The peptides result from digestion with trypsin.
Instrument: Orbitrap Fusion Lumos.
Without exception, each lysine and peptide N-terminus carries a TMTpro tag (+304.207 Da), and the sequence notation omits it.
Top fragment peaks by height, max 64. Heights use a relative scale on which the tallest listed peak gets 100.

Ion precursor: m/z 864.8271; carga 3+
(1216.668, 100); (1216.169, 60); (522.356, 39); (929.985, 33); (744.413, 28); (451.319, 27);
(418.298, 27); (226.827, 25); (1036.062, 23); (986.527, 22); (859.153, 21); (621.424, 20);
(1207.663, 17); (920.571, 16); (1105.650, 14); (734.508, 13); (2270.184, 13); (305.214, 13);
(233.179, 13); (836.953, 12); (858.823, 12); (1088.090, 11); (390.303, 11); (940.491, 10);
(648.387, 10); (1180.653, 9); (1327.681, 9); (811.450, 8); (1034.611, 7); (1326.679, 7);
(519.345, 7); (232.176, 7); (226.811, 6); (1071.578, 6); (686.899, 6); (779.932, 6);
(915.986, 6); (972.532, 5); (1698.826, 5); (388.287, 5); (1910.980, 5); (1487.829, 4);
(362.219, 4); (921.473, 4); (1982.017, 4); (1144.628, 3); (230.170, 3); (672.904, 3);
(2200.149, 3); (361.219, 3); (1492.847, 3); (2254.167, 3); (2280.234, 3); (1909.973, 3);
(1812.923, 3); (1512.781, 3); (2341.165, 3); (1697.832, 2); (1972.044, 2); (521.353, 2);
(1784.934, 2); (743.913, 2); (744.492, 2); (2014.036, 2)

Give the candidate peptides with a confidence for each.
* ITEYEKDANGELVAK (prob. 99%)

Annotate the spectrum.
305.214 is whole tag | 390.303 is a1 | 418.298 is b1 | 451.319 is y1 | 519.345 is b2 | 522.356 is y2 | 621.424 is y3 | 648.387 is b3 | 686.899 is b6^2 | 734.508 is y4 | 744.413 is b7^2 | 779.932 is b8^2 | 811.450 is b4 | 836.953 is b9^2 | 858.823 is precursor-18^3 | 859.153 is precursor-17^3 | 920.571 is y6 | 921.473 is b11-17^2 | 929.985 is b11^2 | 940.491 is b5 | 986.527 is b12^2 | 1034.611 is y7 | 1036.062 is b13^2 | 1071.578 is b14^2 | 1088.090 is y14^2 | 1105.650 is y8 | 1487.829 is b7 | 1972.044 is b12

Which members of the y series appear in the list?
y1, y2, y3, y4, y6, y7, y8 and y14.

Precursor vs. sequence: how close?
With a calculated m/z of 864.8282, the error comes to -1.3 ppm.

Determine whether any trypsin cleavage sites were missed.
Count: 1. Location: after K6.